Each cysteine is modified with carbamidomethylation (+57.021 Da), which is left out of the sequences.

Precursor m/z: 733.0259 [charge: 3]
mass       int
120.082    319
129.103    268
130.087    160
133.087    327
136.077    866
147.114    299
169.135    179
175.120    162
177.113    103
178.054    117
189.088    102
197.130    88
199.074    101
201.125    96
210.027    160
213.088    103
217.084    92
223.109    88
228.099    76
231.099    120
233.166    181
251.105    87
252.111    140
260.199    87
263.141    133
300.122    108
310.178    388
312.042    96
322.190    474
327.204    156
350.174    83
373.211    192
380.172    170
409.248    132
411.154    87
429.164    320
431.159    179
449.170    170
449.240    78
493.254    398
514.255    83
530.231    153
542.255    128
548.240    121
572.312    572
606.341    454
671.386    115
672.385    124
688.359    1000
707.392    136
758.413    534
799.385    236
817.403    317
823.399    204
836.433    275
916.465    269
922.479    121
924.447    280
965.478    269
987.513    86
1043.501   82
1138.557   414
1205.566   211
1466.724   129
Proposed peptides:
1) HNQIITEETGSAVEPSDEIK: high
Chemical formula: C92H149N25O37 | Calculated monoisotopic mass: 2196.0546 Da | Precursor error: +0.6 ppm | Measured neutral mass: 2196.056 Da
Ions assigned: [(688.359, "y6+"), (606.341, "b5+"), (493.254, "b4+"), (429.164, "internal EPSD"), (817.403, "y7+"), (147.114, "y1+"), (836.433, "b7+"), (916.465, "y8+"), (965.478, "b8+"), (129.103, "y1-H2O+"), (799.385, "y7-H2O+"), (380.172, "b3+"), (130.087, "y1-NH3+"), (252.111, "b2+"), (707.392, "b6+"), (300.122, "internal PSD"), (260.199, "y2+"), (987.513, "y9+")]

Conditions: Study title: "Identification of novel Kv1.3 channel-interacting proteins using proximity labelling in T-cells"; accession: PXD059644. organism=Homo sapiens. For digestion, trypsin was used. Acquisition instrument: Q Exactive. Fragments with a clear isotope pattern were recalculated as singly charged ions.